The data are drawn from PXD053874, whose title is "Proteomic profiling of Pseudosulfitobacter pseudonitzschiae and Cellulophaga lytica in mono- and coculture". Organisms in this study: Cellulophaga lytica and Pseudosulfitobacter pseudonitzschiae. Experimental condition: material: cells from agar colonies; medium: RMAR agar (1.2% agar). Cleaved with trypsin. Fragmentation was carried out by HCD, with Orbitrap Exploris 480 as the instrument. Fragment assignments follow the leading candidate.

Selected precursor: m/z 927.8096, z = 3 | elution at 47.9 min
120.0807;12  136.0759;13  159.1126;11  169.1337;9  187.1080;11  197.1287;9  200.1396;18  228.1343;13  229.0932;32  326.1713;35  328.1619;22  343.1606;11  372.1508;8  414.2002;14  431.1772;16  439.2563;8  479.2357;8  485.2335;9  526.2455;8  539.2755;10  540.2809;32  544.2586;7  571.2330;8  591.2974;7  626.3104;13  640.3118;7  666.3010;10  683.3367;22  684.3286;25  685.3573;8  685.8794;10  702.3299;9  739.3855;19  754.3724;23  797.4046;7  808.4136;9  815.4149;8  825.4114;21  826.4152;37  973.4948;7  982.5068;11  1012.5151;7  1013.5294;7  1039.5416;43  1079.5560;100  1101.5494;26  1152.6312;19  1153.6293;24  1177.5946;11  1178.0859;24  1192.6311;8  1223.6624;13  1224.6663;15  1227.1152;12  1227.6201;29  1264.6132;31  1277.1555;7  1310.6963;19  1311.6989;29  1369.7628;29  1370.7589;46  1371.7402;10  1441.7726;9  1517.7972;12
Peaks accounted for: 640.3118: y(5), 982.5068: y(9), 1079.5560: y(10), 540.2809: y(10)++, 1192.6311: y(11), 1517.7972: y(14), 479.2357: b(5), 626.3104: b(6), 739.3855: b(7), 826.4152: b(8), 973.4948: b(9), 1101.5494: b(10), 1264.6132: b(11), 808.4136: b(8)-H2O, 326.1713: internal-PVE, 439.2563: internal-PVEI, 120.0807: immonium F, 136.0759: immonium Y
Candidate: AHNGVFLSFQYPVEIPGVSVTNFMK
Estimated confidence: 90%
Mods: none
Error: +2.6 ppm
Matched intensity: 35%
Bonds covered: 11 of 24
Organism: Cellulophaga lytica
Order not shown by the fragments: A1-V5, P12-E14, G17-V20, T21-K25
Likely interfering peptide: SVEDLSAILTAAGSSFASK (2+), giving 187.1080: b(2), 431.1772: b(4), 544.2586: b(5), 683.3367: y(7), 702.3299: b(7), 754.3724: y(8), 815.4149: b(8), 825.4114: y(9), 1039.5416: y(11), 1152.6312: y(12), 1223.6624: y(13), 1310.6963: y(14)